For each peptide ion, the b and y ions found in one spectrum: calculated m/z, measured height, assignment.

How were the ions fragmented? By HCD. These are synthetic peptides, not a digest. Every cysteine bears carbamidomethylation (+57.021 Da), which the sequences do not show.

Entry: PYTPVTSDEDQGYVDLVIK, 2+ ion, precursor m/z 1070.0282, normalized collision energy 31
147.113 39.92 <y1>
260.197 20.20 <y2>
261.123 100.00 <b2>
359.265 28.20 <y3>
362.171 64.31 <b3>
459.224 7.82 <b4>
472.349 16.22 <y4>
558.292 11.79 <b5>
587.376 22.34 <y5>
659.340 8.13 <b6>
686.445 1.84 <y6>
746.372 4.16 <b7>
791.386 0.96 <y14²⁺>
849.508 2.70 <y7>
861.399 18.97 <b8>
906.529 22.92 <y8>
939.970 17.11 <y17²⁺>
990.441 2.48 <b9>
1021.502 5.45 <y18²⁺>
1034.588 10.46 <y9>
1105.468 3.51 <b10>
1149.615 5.37 <y10>
1278.658 19.06 <y11>
1290.548 11.13 <b12>
1393.685 1.14 <y12>
1581.764 5.74 <y14>
1680.833 3.51 <y15>
1777.885 8.86 <y16>

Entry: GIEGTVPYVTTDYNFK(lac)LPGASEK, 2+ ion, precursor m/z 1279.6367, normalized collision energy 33
147.113 4.99 <y1>
171.113 6.21 <b2>
276.155 1.18 <y2>
300.155 5.31 <b3>
357.177 2.26 <b4>
363.187 8.84 <y3>
434.225 2.49 <y4>
458.225 5.45 <b5>
491.246 3.89 <y5>
557.293 2.43 <b6>
588.299 100.00 <y6>
701.383 25.39 <y7>
901.499 10.70 <y8>
1048.567 6.62 <y9>
1162.610 5.38 <y10>
1194.584 1.61 <y21²⁺>
1325.674 6.76 <y11>
1440.701 3.88 <y12>
1541.748 4.74 <y13>
1642.796 7.49 <y14>
1741.864 2.37 <y15>

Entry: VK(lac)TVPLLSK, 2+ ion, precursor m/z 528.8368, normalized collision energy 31
147.113 48.61 <y1>
234.145 22.24 <y2>
299.184 25.56 <b5²⁺>
300.192 50.44 <b2>
347.229 8.99 <y3>
355.726 1.36 <b6²⁺>
401.239 21.37 <b3>
412.268 11.46 <b7²⁺>
479.303 15.33 <y8²⁺>
557.366 66.26 <y5>
597.361 3.45 <b5>
656.434 7.63 <y6>
757.482 100.00 <y7>
957.598 13.89 <y8>

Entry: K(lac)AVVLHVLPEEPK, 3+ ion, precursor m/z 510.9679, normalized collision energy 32
147.113 100.00 <y1>
187.108 2.35 <y3²⁺>
244.166 58.59 <y2>
272.160 13.21 <b2>
300.155 4.56 <y5²⁺>
356.697 0.31 <y6²⁺>
360.724 27.20 <b6²⁺>
371.229 13.81 <b3>
373.208 3.61 <y3>
410.258 3.37 <b7²⁺>
466.800 0.93 <b8²⁺>
470.297 6.26 <b4>
474.761 12.94 <y8²⁺>
502.251 5.03 <y4>
531.303 9.48 <y9²⁺>
580.837 1.66 <y10²⁺>
583.381 7.06 <b5>
599.304 25.07 <y5>
630.372 4.80 <y11²⁺>
644.369 2.53 <b11²⁺>
665.890 10.16 <y12²⁺>
692.895 0.14 <b12²⁺>
712.388 11.19 <y6>
720.440 8.99 <b6>
811.456 12.57 <y7>
819.509 5.46 <b7>
932.593 6.53 <b8>
948.515 4.66 <y8>
1061.599 1.93 <y9>
1158.688 0.66 <b10>
1160.667 1.33 <y10>

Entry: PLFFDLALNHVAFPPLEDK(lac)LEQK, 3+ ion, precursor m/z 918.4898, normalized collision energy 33
147.113 7.73 <y1>
211.144 78.42 <b2>
275.171 7.35 <y2>
358.213 28.96 <b3>
359.211 3.63 <y5²⁺>
404.214 4.02 <y3>
505.281 4.19 <b4>
517.298 7.80 <y4>
584.811 25.46 <b10²⁺>
586.314 10.23 <y9²⁺>
620.308 11.31 <b5>
634.345 7.90 <b11²⁺>
634.840 42.43 <y10²⁺>
669.864 5.64 <b12²⁺>
717.414 18.57 <y5>
804.429 10.53 <b7>
832.441 14.92 <y6>
917.513 8.03 <b8>
961.484 12.62 <y7>
1031.556 10.16 <b9>
1074.568 8.12 <y8>
1168.615 19.65 <b10>
1171.620 29.35 <y9>
1267.683 5.42 <b11>
1268.673 100.00 <y10>
1338.720 9.67 <b12>
1415.742 19.01 <y11>
1485.789 13.90 <b13>
1486.779 31.76 <y12>
1585.847 5.11 <y13>

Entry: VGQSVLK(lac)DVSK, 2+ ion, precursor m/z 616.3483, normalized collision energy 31
147.113 55.08 <y1>
157.097 36.35 <b2>
234.145 89.60 <y2>
285.156 18.99 <b3>
333.213 5.76 <y3>
372.188 7.14 <b4>
381.224 5.22 <y6²⁺>
430.758 2.33 <y7²⁺>
448.240 17.40 <y4>
471.256 8.19 <b5>
538.303 0.82 <y9²⁺>
566.814 4.08 <y10²⁺>
648.356 44.68 <y5>
761.440 100.00 <y6>
860.509 35.40 <y7>
947.541 71.44 <y8>
1075.599 6.26 <y9>
1132.621 10.69 <y10>

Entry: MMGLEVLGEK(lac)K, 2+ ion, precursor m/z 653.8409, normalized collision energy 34
147.113 12.14 <y1>
263.088 35.47 <b2>
320.110 59.77 <b3>
347.229 59.52 <y2>
433.194 4.43 <b4>
476.271 11.30 <y3>
533.293 72.66 <y4>
562.236 2.89 <b5>
646.377 71.09 <y5>
661.305 3.34 <b6>
745.445 49.15 <y6>
874.488 52.54 <y7>
960.453 6.54 <b9>
987.572 11.12 <y8>
1044.594 100.00 <y9>
1175.634 23.50 <y10>

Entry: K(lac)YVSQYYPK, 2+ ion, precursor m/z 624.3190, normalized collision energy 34
147.113 19.70 <y1>
244.166 100.00 <y2>
364.187 36.01 <b2>
407.229 25.46 <y3>
463.255 22.03 <b3>
550.287 2.18 <b4>
570.292 8.78 <y4>
678.346 4.35 <b5>
698.351 5.82 <y5>
785.383 46.70 <y6>
841.409 4.89 <b6>
884.451 67.92 <y7>
1004.472 2.06 <b7>
1047.515 38.01 <y8>